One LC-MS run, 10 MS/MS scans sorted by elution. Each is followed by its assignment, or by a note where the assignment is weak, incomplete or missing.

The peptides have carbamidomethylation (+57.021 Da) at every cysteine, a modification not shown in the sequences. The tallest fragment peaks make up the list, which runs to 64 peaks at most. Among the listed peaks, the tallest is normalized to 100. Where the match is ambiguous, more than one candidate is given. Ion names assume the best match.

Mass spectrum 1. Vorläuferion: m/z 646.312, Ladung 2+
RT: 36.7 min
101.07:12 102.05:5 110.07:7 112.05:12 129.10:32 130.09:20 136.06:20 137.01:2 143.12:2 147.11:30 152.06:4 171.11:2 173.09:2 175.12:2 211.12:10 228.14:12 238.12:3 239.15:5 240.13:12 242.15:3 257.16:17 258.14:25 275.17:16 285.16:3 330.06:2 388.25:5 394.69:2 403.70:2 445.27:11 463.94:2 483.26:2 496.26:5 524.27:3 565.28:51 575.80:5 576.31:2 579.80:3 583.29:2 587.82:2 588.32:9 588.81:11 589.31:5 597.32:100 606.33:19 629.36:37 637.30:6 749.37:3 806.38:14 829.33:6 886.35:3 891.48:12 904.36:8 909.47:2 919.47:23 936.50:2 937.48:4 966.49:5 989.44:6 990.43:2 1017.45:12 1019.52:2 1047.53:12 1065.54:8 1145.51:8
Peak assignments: 147.11 y1 +K, 275.17 y2 +Q, 388.25 y3 +L, 445.27 y4 +G, 629.36 y6 +PS, 228.14 b2 +AR, 285.16 b3 +G, 496.26 b6 +PGG, 904.36 b10, 1017.45 b11 +L, 1145.51 b12 +Q, 129.10 y1-H2O, 130.09 y1-NH3, 257.16 y2-H2O, 258.14 y2-NH3, 909.47 y10-H3PO4, 989.44 y10-H2O, 990.43 y10-NH3, 966.49 y11-H3PO4, 211.12 b2-NH3, 565.28 b7-H3PO4, 749.37 b9-H3PO4, 829.33 b9-H2O, 806.38 b10-H3PO4, 886.35 b10-H2O, 403.70 b10-H3PO4^2, 919.47 b11-H3PO4, 1047.53 b12-H3PO4, 524.27 b12-H3PO4^2, 597.32 parent-H3PO4^2, 637.30 parent-H2O^2, 143.12 int(GL-CO), 171.11 int(GL), 242.15 int(LQ), 483.26 int(PSGLQ), 101.07 imm(Q)
First choice: ARGPGGS(ph)PSGLQK (0.99)

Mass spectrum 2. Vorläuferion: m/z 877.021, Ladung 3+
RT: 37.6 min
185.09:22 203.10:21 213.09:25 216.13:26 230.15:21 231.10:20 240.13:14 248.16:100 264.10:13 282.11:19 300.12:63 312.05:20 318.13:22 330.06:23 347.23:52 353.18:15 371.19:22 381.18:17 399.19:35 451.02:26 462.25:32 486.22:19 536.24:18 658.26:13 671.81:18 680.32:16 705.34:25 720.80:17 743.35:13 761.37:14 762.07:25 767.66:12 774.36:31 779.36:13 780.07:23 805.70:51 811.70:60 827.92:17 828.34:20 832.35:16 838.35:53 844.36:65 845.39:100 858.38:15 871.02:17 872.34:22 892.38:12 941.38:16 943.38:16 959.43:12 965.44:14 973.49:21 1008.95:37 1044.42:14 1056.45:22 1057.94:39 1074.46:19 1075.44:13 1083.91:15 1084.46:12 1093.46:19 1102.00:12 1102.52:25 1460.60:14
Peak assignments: 248.16 y2 +TK, 347.23 y3 +V, 462.25 y4 +D, 705.34 y6 +NE, 872.34 y7 +S(ph), 943.38 y8 +A, 536.24 y9^2 +K, 231.10 b2 +ET, 318.13 b3 +S, 761.37 b7, 230.15 y2-H2O, 774.36 y7-H3PO4, 845.39 y8-H3PO4, 973.49 y9-H3PO4, 680.32 y12-H3PO4^2, 720.80 y12-NH3^2, 828.34 y14-H3PO4^2, 1057.94 y18-H3PO4^2, 213.09 b2-H2O, 300.12 b3-H2O, 399.19 b4-H2O, 486.22 b5-H2O, 743.35 b7-H2O, 858.38 b8-H2O, 959.43 b9-H3PO4, 1074.46 b10-H3PO4, 1460.60 b13-H3PO4, 203.10 a2, 844.36 parent-H3PO4^3, 871.02 parent-H2O^3, 216.13 int(SK)
First choice: ETSVSKEDT(ph)DQEEKAS(ph)NEDVTK (0.95)

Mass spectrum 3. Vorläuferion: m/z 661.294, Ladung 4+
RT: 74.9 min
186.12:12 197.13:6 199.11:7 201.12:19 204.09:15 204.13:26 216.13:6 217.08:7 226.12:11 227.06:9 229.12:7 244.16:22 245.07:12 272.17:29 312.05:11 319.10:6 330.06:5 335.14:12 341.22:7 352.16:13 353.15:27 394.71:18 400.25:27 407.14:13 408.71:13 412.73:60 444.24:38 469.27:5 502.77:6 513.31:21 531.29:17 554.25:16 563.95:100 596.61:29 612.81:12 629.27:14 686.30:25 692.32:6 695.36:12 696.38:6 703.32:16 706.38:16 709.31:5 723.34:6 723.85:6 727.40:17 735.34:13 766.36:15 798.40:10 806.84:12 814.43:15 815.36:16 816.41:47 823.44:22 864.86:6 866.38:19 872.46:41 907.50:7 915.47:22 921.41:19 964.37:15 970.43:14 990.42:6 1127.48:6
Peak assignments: 204.13 y2 +GK, 400.25 y4 +PV, 921.41 y8, 216.13 b2 +SK, 703.32 b6, 352.16 b6^2, 816.41 b7 +L, 408.71 b7^2, 915.47 b8 +V, 186.12 y2-H2O, 469.27 y5-H3PO4, 823.44 y8-H3PO4, 990.42 y9-H3PO4, 1127.48 y10-H3PO4, 735.34 y14-H3PO4^2, 815.36 y15-H3PO4^2, 199.11 b2-NH3, 686.30 b6-NH3, 798.40 b7-H2O, 319.10 int(CSA)
First choice: SKDKEDLVCSAALHS(ph)PQES(ph)PVGK (0.95) / SKDKEDLVCS(ph)AALHSPQES(ph)PVGK (0.05)
Positional isomers that this scan does not fully resolve.

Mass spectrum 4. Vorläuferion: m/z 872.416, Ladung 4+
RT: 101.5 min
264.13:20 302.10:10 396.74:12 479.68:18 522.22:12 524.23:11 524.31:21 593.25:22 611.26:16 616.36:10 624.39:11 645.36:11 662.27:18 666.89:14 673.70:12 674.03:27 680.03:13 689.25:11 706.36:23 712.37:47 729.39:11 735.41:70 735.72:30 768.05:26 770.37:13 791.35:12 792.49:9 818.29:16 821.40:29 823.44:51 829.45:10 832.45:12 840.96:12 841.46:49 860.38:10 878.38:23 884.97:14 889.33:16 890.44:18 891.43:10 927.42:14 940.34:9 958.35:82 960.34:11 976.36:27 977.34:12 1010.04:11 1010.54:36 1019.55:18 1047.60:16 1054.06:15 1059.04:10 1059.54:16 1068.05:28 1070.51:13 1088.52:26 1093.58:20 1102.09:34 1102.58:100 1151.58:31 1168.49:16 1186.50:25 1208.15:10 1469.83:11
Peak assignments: 624.39 y5, 792.49 y7 +PA, 396.74 y7^2, 1047.60 y10 +PAS, 524.31 y10^2, 616.36 y12^2 +LA, 666.89 y13^2 +T, 1469.83 y14 +H, 735.41 y14^2, 840.96 y16^2 +PN, 1059.04 y20^2, 706.36 y20^3, 890.44 y26^3, 689.25 b6, 818.29 b7 +E, 889.33 b8 +A, 976.36 b9 +S, 1186.50 b11 +PL, 832.45 y16-NH3^2, 1010.04 y20-H3PO4^2, 1102.09 y22-H3PO4^2, 791.35 b8-H3PO4, 878.38 b9-H3PO4, 958.35 b9-H2O, 1088.52 b11-H3PO4, 1168.49 b11-H2O, 524.23 int(PPEEA), 611.26 int(PPEEAS), 1059.54 y20^2 iso1
First choice: TPS(ph)PPEEASPLPSPTAS(ph)PNHTLAPASPAPVRPR (0.40) / T(ph)PSPPEEASPLPSPTAS(ph)PNHTLAPASPAPVRPR (0.35)
Positional isomers that this scan does not fully resolve.

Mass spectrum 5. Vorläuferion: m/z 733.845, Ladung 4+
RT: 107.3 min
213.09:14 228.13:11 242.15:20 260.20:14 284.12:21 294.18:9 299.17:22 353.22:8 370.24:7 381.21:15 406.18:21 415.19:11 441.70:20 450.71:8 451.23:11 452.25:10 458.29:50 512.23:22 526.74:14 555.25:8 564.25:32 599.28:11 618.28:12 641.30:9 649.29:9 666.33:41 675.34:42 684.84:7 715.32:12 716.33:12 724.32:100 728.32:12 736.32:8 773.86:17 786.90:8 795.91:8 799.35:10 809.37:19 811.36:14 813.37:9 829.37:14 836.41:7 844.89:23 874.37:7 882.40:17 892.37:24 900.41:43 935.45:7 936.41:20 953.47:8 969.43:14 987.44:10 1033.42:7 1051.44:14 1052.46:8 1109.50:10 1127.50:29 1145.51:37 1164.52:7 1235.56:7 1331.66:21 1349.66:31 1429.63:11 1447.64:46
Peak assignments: 260.20 y2 +LK, 458.29 y4 +PT, 799.35 y7 +SSS(ph), 936.41 y8 +H, 1051.44 y9 +D, 1164.52 y10 +L, 1235.56 y11 +A, 618.28 y11^2, 1447.64 y13 +PD, 724.32 y13^2, 773.86 y14^2 +V, 809.37 y15^2 +A, 844.89 y16^2 +A, 381.21 b4, 452.25 b5 +A, 599.28 b6 +M(ox), 728.32 b7 +E, 829.37 b8 +T, 900.41 b9 +A, 987.44 b10 +S, 1145.51 b12 +TG, 953.47 y9-H3PO4, 1033.42 y9-H2O, 1349.66 y13-H3PO4, 1429.63 y13-H2O, 675.34 y13-H3PO4^2, 715.32 y13-H2O^2, 795.91 y16-H3PO4^2, 811.36 b8-H2O, 836.41 b9-CH4SO, 882.40 b9-H2O, 969.43 b10-H2O, 1127.50 b12-H2O, 353.22 a4, 213.09 int(PD), 228.13 int(GVA), 242.15 int(VAA), 284.12 int(PDA), 294.18 int(PPV), 299.17 int(GVAA), 512.23 int(PDALD), 649.29 int(PDALDH)
First choice: SPPVAM(ox)ETASTGVAAVPDALDHSSS(ph)PTLK (0.70) / SPPVAM(ox)ETASTGVAAVPDALDHSS(ph)SPTLK (0.15) / SPPVAM(ox)ETASTGVAAVPDALDHS(ph)SSPTLK (0.10)
Positional isomers that this scan does not fully resolve.

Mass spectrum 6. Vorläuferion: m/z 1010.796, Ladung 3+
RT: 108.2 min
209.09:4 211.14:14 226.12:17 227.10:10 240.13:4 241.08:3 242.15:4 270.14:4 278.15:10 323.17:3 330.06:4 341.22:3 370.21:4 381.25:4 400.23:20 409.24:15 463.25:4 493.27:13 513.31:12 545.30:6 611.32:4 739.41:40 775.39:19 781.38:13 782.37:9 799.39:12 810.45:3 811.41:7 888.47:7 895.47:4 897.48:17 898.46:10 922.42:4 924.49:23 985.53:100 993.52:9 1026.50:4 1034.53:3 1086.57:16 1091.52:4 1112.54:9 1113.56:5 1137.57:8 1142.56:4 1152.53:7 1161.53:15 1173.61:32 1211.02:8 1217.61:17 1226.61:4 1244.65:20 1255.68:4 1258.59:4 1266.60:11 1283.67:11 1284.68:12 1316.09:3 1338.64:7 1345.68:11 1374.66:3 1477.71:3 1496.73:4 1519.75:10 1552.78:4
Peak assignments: 545.30 y4, 775.39 y6 +TE, 888.47 y7 +I, 985.53 y8 +P, 493.27 y8^2, 1086.57 y9 +T, 1173.61 y10 +S, 1244.65 y11 +A, 1345.68 y12 +T, 1519.75 y14 +SS, 611.32 b6, 1161.53 y21-H3PO4^2, 1266.60 y23-H3PO4^2, 1034.53 b10-H3PO4, 211.14 int(PI), 242.15 int(QI), 270.14 int(APT), 409.24 int(PTPI)
First choice: MAPTPIPTRS(ph)PS(ph)DSSTASTPITEQIER (0.50) / MAPTPIPT(ph)RS(ph)PSDSSTASTPITEQIER (0.20) / MAPTPIPT(ph)RSPS(ph)DSSTASTPITEQIER (0.05) / MAPTPIPTRS(ph)PSDS(ph)STASTPITEQIER (0.05)
Positional isomers that this scan does not fully resolve.

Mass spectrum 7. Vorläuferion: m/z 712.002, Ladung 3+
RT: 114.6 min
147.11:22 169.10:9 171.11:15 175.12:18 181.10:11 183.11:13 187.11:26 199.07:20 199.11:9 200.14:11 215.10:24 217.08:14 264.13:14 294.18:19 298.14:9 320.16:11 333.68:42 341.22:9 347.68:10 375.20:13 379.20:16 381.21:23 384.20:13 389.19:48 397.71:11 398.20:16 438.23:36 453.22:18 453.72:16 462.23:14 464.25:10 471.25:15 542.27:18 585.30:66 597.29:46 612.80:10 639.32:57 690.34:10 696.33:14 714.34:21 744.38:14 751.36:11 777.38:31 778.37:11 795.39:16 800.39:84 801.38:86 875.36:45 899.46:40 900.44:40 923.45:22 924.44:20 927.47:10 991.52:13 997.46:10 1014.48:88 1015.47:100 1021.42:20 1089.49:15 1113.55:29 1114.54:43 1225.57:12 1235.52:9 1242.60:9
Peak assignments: 147.11 y1 +K, 294.18 y2 +F, 381.21 y3 +S, 438.23 y4 +G, 585.30 y5 +F, 800.39 y7 +SQ, 899.46 y8 +V, 1014.48 y9 +D, 1113.55 y10 +V, 471.25 b5, 1021.42 b10, 1235.52 b12 +VD, 696.33 y6-NH3, 997.46 y9-NH3, 612.80 y11-NH3^2, 597.29 b7-H3PO4, 347.68 b8-H3PO4^2, 795.39 b9-H3PO4, 875.36 b9-H2O, 398.20 b9-H3PO4^2, 923.45 b10-H3PO4, 462.23 b10-H3PO4^2, 169.10 int(VS-H2O), 171.11 int(LG), 181.10 int(PT-H2O), 187.11 int(VS), 199.11 int(PT), 215.10 int(VD)
First choice: KLGGDGS(ph)PTQVDVSQFGSFK (0.99)

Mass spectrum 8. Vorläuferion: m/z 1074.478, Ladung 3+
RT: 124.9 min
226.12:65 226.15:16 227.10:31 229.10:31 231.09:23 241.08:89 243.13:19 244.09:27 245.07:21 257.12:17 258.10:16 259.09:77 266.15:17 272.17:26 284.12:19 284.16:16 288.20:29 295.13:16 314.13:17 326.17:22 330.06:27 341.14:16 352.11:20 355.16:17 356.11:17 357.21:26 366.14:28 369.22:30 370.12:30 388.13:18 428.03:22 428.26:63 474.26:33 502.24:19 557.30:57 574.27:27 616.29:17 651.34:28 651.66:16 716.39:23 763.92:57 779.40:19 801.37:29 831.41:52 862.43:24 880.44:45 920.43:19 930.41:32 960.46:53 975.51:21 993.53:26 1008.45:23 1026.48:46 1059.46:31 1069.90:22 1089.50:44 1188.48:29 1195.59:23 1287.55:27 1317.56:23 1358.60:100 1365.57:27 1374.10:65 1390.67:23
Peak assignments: 288.20 y2 +LR, 474.26 y4 +GE, 716.39 y6 +EL, 831.41 y7 +D, 960.46 y8 +E, 1089.50 y9 +E, 651.34 b6, 779.40 b7 +Q, 880.44 b8 +T, 993.53 b9 +I, 1287.55 y11-H3PO4, 1358.60 y12-H3PO4, 862.43 b8-H2O, 975.51 b9-H2O, 1365.57 b24-H2O^2, 370.12 int(EEE-H2O), 388.13 int(EEE)
First choice: IAESHLQTISNLSENQAS(ph)EEEDELGELR (0.90)

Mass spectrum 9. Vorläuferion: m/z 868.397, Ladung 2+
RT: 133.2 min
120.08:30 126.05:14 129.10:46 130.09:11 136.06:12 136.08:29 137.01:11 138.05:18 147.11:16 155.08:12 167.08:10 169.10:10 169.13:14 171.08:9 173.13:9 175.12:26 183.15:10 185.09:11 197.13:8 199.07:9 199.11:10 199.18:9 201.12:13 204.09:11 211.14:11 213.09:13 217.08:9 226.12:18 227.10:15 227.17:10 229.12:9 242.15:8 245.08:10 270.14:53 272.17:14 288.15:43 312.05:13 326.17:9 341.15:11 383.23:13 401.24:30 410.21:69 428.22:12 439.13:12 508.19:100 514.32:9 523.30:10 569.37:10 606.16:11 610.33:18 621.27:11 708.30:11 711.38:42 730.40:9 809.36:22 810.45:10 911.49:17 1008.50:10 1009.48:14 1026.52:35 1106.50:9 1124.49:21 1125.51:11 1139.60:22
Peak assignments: 175.12 y1 +R, 606.16 y4 +PS(ph)S(ph), 288.15 b3 +SSL, 401.24 b4 +L, 514.32 b5 +L, 730.40 b7 +DT, 508.19 y4-H3PO4, 621.27 y5-H3PO4, 708.30 y6-H3PO4, 809.36 y7-H3PO4, 1009.48 y9-H3PO4, 1124.49 y10-H3PO4, 270.14 b3-H2O, 383.23 b4-H2O
First choice: SSLLLDTVTSIPS(ph)S(ph)R (0.95)

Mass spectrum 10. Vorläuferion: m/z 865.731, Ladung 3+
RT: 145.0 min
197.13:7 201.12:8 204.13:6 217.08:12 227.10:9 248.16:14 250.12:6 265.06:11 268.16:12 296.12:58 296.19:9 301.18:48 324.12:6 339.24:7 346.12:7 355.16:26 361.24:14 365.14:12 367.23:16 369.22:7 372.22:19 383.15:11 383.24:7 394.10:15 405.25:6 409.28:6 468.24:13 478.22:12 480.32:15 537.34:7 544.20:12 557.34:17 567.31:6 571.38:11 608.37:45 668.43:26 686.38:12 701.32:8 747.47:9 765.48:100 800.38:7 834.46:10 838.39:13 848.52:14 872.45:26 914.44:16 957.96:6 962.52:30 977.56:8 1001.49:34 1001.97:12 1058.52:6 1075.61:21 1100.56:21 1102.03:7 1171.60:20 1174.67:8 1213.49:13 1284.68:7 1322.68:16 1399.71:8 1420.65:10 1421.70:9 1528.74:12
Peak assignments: 204.13 y2 +GK, 301.18 y3 +P, 372.22 y4 +A, 557.34 y6 +GK, 686.38 y7 +E, 872.45 y8 +W, 1001.49 y9 +E, 1100.56 y10 +V, 1171.60 y11 +A, 1284.68 y12 +L, 1399.71 y13 +D, 1528.74 y14 +E, 914.44 y17^2 +PAM, 957.96 y18^2 +S, 265.06 b2 +S(ph)P, 394.10 b3 +E, 296.12 b3-H3PO4, 383.15 b4-H3PO4, 838.39 b9-H3PO4, 1213.49 b12-H3PO4, 544.20 int(PAMED)
First choice: S(ph)PESLSSPAMEDLAVEWEGKAPGK (0.98)

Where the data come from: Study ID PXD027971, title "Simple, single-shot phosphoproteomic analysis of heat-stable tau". The study's record names Macaca mulatta and Rattus norvegicus. The study develops an antibody-free, single-shot LC-MS/MS method to profile phosphorylation across the whole heat-stable tau protein, first in young versus aged rat frontal cortex and then in rhesus macaque prefrontal cortex. Macaques of different ages, young (<18 years) and aged (>18 years), including an aged animal with known low tau phosphorylation, were analysed. Each sample was run as total lysate and after TiO2 phosphopeptide enrichment, using either DTT or TCEP reduction. Heat-stable (boiled, high salt, beta-mercaptoethanol) brain lysate; DTT or TCEP reduction, iodoacetamide alkylation, trypsin digestion, C18 desalting; total or TiO2-enriched phosphopeptides; nanoAcquity C18 140 min gradient, Q Exactive Plus, top-20 DDA HCD. The protease here was trypsin.